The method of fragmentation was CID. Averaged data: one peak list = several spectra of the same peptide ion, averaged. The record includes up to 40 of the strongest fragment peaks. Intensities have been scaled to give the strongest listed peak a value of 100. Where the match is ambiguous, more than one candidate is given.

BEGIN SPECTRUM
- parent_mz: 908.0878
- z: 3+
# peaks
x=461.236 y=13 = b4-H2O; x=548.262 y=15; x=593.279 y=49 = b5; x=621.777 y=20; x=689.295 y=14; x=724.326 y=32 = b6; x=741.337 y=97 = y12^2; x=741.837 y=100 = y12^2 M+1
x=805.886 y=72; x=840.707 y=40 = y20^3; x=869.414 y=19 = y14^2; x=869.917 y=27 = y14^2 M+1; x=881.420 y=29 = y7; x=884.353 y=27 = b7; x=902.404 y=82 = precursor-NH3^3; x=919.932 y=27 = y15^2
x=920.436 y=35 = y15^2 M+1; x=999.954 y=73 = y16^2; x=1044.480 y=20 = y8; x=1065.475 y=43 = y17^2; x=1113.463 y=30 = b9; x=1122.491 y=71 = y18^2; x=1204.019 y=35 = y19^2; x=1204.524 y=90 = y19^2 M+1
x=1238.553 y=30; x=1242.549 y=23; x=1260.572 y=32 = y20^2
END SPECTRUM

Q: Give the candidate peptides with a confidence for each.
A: TTIYNMC(+57.02)TQKPPQDYSQQLYDK (prob. 99%)